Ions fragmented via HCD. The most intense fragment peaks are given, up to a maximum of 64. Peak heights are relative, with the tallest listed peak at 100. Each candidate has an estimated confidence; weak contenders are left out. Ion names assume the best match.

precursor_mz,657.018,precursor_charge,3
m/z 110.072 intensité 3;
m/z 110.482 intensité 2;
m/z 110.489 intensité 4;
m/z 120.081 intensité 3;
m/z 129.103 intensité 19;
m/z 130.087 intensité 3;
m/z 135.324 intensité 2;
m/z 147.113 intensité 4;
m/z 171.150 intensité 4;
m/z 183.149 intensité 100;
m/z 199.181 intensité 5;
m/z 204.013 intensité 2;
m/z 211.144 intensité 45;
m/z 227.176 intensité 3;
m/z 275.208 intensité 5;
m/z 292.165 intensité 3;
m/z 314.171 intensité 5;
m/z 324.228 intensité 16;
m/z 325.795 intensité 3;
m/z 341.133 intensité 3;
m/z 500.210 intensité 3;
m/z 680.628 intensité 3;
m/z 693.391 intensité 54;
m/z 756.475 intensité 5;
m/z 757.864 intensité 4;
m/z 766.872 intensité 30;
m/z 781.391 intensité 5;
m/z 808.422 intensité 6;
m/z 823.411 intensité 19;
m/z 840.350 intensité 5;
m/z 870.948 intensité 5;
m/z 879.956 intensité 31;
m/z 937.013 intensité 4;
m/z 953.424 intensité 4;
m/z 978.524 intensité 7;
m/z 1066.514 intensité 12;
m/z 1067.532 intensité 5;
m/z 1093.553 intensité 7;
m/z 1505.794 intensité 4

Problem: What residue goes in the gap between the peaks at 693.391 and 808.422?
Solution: Taking the difference yields 115.031, in agreement with aspartate (D), residue mass 115.027.

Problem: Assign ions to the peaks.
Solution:
110.072 → imm H
129.103 → y1-H2O
130.087 → y1-NH3
147.113 → y1
183.149 → a2
199.181 → int IL-CO
211.144 → b2
227.176 → int IL
275.208 → y2
292.165 → int YK
324.228 → b3
693.391 → y6
766.872 → y14(2+)
808.422 → y7
823.411 → y15(2+)
870.948 → y16-H2O(2+)
879.956 → y16(2+)
978.524 → y9
1093.553 → y10

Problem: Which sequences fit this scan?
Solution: PILLTNSHDGLDGPTYKK
Confidence in the match: 0.99